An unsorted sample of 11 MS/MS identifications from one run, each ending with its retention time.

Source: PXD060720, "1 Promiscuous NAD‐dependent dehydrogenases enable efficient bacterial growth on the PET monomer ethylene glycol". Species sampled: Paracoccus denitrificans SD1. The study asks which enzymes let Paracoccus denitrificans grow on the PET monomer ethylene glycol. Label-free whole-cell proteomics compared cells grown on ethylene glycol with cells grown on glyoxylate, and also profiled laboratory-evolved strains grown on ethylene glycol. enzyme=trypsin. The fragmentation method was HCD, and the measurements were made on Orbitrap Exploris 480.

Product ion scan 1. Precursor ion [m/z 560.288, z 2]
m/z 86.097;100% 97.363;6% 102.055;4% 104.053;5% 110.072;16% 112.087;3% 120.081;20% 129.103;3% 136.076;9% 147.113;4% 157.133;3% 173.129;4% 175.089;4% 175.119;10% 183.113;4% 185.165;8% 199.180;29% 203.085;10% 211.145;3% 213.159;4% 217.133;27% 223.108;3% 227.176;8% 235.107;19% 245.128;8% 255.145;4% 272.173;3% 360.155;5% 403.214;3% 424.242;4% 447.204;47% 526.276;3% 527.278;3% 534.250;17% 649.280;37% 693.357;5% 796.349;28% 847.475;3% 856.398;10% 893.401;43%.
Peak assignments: 175.12 [y1] | 272.17 [y2] | 403.21 [y3] | 534.25 [y4] | 649.28 [y5] | 796.35 [y6] | 893.40 [y7] | 447.20 [y7++] | 227.18 [b2] | 255.15 [y2-NH3] | 199.18 [a2] | 211.15 [internal-IP] | 217.13 [internal-PF-CO] | 245.13 [internal-PF] | 360.16 [internal-PFD] | 86.10 [imm(L/I)] | 104.05 [imm(M)] | 112.09 [imm(R-NH3)] | 120.08 [imm(F)]
Candidate sequences: {"LIPFDMMPR": 0.99}
Eluted at 81.3 min

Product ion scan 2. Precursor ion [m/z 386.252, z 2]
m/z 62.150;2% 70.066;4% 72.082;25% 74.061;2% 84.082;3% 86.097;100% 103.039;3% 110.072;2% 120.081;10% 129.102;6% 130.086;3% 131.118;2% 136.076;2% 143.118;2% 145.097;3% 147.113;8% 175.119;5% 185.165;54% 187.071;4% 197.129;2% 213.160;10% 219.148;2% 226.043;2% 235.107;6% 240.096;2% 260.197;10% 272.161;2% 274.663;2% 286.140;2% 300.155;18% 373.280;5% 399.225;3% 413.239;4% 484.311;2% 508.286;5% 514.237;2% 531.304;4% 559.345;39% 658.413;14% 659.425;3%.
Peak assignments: 147.11 [y1] | 260.20 [y2] | 373.28 [y3] | 559.35 [y5] | 658.41 [y6] | 213.16 [b2] | 399.23 [b4] | 129.10 [y1-H2O] | 130.09 [y1-NH3] | 484.31 [y4-H2O] | 185.17 [a2] | 187.07 [internal-GE] | 286.14 [internal-VGE] | 300.16 [internal-GEL] | 413.24 [internal-GELL] | 72.08 [imm(V)] | 84.08 [imm(K-NH3)] | 86.10 [imm(L/I)]
Candidate sequences: {"LVGELLK": 0.99}
Eluted at 43.2 min

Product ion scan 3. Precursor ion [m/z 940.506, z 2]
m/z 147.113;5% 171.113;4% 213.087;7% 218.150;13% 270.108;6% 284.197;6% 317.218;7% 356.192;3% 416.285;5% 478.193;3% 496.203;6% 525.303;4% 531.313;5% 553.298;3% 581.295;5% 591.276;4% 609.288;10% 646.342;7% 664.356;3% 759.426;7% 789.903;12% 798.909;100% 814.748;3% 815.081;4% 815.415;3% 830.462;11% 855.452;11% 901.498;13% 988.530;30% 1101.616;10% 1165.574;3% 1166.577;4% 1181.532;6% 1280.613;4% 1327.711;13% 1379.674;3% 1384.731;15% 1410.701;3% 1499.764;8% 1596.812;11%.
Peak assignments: 147.11 [y1] | 218.15 [y2] | 317.22 [y3] | 416.29 [y4] | 531.31 [y5] | 646.34 [y6] | 759.43 [y7] | 830.46 [y8] | 901.50 [y9] | 988.53 [y10] | 1101.62 [y11] | 1327.71 [y13] | 664.36 [y13++] | 1384.73 [y14] | 1499.76 [y15] | 1596.81 [y16] | 798.91 [y16++] | 855.45 [y17++] | 171.11 [b2] | 284.20 [b3] | 553.30 [b6] | 789.90 [y16-H2O++] | 525.30 [a6] | 213.09 [internal-PD] | 270.11 [internal-PDG] | 496.20 [internal-PDGPE] | 609.29 [internal-PDGPEL]
Candidate sequences: {"LGLPDGPELSAAIDDVVAK": 0.99}
Eluted at 98.1 min

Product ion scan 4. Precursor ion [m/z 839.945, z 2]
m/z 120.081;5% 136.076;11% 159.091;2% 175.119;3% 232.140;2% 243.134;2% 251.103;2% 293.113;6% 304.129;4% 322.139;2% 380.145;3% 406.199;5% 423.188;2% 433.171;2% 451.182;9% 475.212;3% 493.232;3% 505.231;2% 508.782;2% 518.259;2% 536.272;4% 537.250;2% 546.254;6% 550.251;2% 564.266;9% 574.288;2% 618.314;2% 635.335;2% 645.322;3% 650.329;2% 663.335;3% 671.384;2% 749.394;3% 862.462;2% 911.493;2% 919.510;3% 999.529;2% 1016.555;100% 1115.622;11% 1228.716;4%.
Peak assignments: 175.12 [y1] | 537.25 [y5] | 650.33 [y6] | 749.39 [y7] | 919.51 [y9] | 1016.56 [y10] | 508.78 [y10++] | 1115.62 [y11] | 1228.72 [y12] | 322.14 [b3] | 451.18 [b4] | 564.27 [b5] | 663.34 [b6] | 999.53 [y10-NH3] | 304.13 [b3-H2O] | 433.17 [b4-H2O] | 546.25 [b5-H2O] | 645.32 [b6-H2O] | 423.19 [a4] | 536.27 [a5] | 243.13 [internal-EL] | 251.10 [internal-SY] | 293.11 [internal-YE] | 380.15 [internal-SYE] | 406.20 [internal-YEL] | 493.23 [internal-SYEL] | 136.08 [imm(Y)]
Candidate sequences: {"ASYELVPGLVLSGSMR": 0.99}
Eluted at 89.5 min

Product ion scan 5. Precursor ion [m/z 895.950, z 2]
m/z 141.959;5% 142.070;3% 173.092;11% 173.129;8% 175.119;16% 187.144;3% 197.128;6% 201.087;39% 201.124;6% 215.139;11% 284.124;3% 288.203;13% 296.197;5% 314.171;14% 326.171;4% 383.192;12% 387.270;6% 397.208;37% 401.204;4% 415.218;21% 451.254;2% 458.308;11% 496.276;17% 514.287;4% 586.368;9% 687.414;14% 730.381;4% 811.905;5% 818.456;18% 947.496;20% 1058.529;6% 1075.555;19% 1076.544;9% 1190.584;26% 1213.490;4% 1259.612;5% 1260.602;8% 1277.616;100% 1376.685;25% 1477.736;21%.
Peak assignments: 175.12 [y1] | 288.20 [y2] | 387.27 [y3] | 458.31 [y4] | 586.37 [y5] | 687.41 [y6] | 818.46 [y7] | 947.50 [y8] | 1075.56 [y9] | 1190.58 [y10] | 1277.62 [y11] | 1376.69 [y12] | 1477.74 [y13] | 201.09 [b2] | 314.17 [b3] | 415.22 [b4] | 514.29 [b5] | 1058.53 [y9-NH3] | 1259.61 [y11-H2O] | 397.21 [b4-H2O] | 496.28 [b5-H2O] | 173.09 [a2] | 173.13 [internal-TV-CO] | 187.14 [internal-IT-CO] | 197.13 [internal-IT-H2O] | 201.12 [internal-TV] | 215.14 [internal-IT]
Candidate sequences: {"AEITVSDQEMTQAVLR": 0.99}
Eluted at 61.5 min

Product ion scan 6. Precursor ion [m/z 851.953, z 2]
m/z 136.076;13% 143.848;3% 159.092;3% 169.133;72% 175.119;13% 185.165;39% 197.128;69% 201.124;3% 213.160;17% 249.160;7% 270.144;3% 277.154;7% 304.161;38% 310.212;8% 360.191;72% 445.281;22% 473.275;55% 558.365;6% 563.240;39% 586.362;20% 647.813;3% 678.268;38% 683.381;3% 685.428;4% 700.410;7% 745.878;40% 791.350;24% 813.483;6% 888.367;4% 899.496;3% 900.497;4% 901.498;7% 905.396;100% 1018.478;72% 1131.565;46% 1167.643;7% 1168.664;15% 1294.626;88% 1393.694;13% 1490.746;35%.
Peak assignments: 175.12 [y1] | 304.16 [y2] | 563.24 [y5] | 678.27 [y6] | 791.35 [y7] | 905.40 [y8] | 1018.48 [y9] | 1131.57 [y10] | 1294.63 [y11] | 647.81 [y11++] | 1393.69 [y12] | 1490.75 [y13] | 745.88 [y13++] | 213.16 [b2] | 310.21 [b3] | 685.43 [b6] | 888.37 [y8-NH3] | 185.17 [a2] | 169.13 [internal-VP-CO] | 197.13 [internal-VP] | 249.16 [internal-YL-CO] | 277.15 [internal-YL] | 360.19 [internal-PVY] | 473.28 [internal-PVYL] | 586.36 [internal-PVYLI] | 136.08 [imm(Y)]
Candidate sequences: {"LVPVYLINLDGSDER": 0.99}
Eluted at 85.8 min

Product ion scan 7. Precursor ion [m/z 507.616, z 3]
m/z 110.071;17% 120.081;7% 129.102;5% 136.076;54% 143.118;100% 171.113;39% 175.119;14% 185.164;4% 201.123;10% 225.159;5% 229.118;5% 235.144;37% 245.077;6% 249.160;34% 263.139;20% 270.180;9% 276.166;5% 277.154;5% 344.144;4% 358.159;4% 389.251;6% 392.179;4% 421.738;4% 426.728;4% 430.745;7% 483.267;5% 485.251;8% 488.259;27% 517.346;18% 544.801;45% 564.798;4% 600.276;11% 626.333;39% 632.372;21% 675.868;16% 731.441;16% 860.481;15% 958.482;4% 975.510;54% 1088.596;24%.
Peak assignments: 175.12 [y1] | 276.17 [y2] | 389.25 [y3] | 517.35 [y4] | 632.37 [y5] | 731.44 [y6] | 860.48 [y7] | 430.75 [y7++] | 975.51 [y8] | 488.26 [y8++] | 1088.60 [y9] | 544.80 [y9++] | 626.33 [y10++] | 675.87 [y11++] | 171.11 [b2] | 270.18 [b3] | 421.74 [y7-H2O++] | 958.48 [y8-NH3] | 143.12 [a2] | 201.12 [internal-ID-CO] | 229.12 [internal-ID] | 235.14 [internal-VY-CO] | 245.08 [internal-DE] | 249.16 [internal-YI-CO] | 263.14 [internal-VY] | 277.15 [internal-YI] | 344.14 [internal-DEV] | 358.16 [internal-IDE] | 392.18 [internal-YID] | 136.08 [imm(Y)]
Candidate sequences: {"GIVYIDEVDKITR": 0.99}
Eluted at 62.0 min

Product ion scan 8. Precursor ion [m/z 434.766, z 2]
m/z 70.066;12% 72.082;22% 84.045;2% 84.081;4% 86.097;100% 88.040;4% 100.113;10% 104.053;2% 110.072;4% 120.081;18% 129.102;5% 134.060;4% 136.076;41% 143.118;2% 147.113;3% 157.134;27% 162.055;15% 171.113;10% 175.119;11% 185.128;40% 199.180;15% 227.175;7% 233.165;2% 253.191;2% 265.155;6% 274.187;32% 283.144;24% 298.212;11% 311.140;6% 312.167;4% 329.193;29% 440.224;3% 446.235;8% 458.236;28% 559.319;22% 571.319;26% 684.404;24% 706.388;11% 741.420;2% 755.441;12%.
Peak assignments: 175.12 [y1] | 329.19 [y3] | 458.24 [y4] | 571.32 [y5] | 684.40 [y6] | 755.44 [y7] | 185.13 [b2] | 298.21 [b3] | 312.17 [y3-NH3] | 440.22 [y4-H2O] | 157.13 [a2] | 199.18 [internal-LI-CO] | 227.18 [internal-LI] | 70.07 [imm(P)] | 84.05 [imm(E-H2O)] | 86.10 [imm(L/I)]
Candidate sequences: {"LALIEPGR": 0.99}
Eluted at 43.2 min

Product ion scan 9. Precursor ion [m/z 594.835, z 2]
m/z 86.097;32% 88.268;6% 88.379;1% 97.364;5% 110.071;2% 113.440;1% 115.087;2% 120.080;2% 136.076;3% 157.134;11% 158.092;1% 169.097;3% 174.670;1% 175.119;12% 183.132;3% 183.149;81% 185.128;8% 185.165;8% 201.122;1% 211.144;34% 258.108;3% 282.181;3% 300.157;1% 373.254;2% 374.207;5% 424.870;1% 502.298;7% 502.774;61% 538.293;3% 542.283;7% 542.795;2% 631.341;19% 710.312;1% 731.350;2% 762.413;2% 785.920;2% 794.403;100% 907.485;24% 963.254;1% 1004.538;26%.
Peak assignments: 175.12 [y1] | 373.25 [y3] | 502.30 [y4] | 631.34 [y5] | 794.40 [y6] | 907.49 [y7] | 1004.54 [y8] | 502.77 [y8++] | 538.29 [y9++] | 185.13 [b2] | 282.18 [b3] | 158.09 [y1-NH3] | 157.13 [a2] | 169.10 [internal-AP] | 183.15 [internal-PI-CO] | 211.14 [internal-PI] | 374.21 [internal-PIY] | 86.10 [imm(L/I)] | 136.08 [imm(Y)]
Candidate sequences: {"LAPIYEEVVR": 0.99}
Eluted at 60.2 min

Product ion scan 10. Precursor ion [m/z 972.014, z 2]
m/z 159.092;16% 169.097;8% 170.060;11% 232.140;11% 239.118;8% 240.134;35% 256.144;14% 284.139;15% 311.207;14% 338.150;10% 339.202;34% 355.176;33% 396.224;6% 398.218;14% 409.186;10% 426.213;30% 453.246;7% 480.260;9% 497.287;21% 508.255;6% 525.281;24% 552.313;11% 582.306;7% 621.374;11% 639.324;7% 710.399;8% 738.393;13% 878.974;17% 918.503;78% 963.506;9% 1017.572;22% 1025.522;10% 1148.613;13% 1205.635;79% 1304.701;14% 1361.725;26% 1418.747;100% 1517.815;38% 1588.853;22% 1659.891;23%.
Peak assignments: 232.14 [y2] | 621.37 [y5] | 918.50 [y8] | 1017.57 [y9] | 1148.61 [y10] | 1205.64 [y11] | 1304.70 [y12] | 1361.73 [y13] | 1418.75 [y14] | 1517.82 [y15] | 1588.85 [y16] | 1659.89 [y17] | 878.97 [y18++] | 284.14 [b2] | 355.18 [b3] | 426.21 [b4] | 525.28 [b5] | 582.31 [b6] | 639.32 [b7] | 738.39 [b8] | 1025.52 [b11] | 256.14 [a2] | 398.22 [a4] | 497.29 [a5] | 710.40 [a8] | 963.51 [prec-NH3++] | 169.10 [internal-PA] | 240.13 [internal-PAA] | 339.20 [internal-PAAV] | 396.22 [internal-PAAVG] | 453.25 [internal-PAAVGG] | 159.09 [imm(W)]
Candidate sequences: {"WPAAVGGVGMVPAEYLIGR": 0.99}
Eluted at 99.1 min

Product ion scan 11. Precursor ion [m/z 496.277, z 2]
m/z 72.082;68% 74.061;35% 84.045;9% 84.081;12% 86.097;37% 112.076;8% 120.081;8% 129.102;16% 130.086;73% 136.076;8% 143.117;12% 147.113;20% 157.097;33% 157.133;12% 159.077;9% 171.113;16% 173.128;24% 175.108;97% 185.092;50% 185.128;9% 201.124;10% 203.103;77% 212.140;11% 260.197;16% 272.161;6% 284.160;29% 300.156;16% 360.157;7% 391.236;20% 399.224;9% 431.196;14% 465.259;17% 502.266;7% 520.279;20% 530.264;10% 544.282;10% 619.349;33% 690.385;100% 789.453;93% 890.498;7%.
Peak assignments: 147.11 [y1] | 260.20 [y2] | 391.24 [y3] | 520.28 [y4] | 619.35 [y5] | 690.39 [y6] | 789.45 [y7] | 890.50 [y8] | 203.10 [b2] | 129.10 [y1-H2O] | 130.09 [y1-NH3] | 502.27 [y4-H2O] | 185.09 [b2-H2O] | 284.16 [b3-H2O] | 74.06 [a1] | 175.11 [a2] | 143.12 [internal-VA-CO] | 171.11 [internal-VA] | 173.13 [internal-TV-CO] | 201.12 [internal-TV] | 272.16 [internal-TVA] | 300.16 [internal-AVE] | 360.16 [internal-VEM] | 399.22 [internal-VAVE] | 431.20 [internal-AVEM] | 72.08 [imm(V)] | 84.05 [imm(E-H2O)] | 84.08 [imm(K-NH3)] | 86.10 [imm(L/I)]
Candidate sequences: {"TTVAVEMLK": 0.99}
Eluted at 45.1 min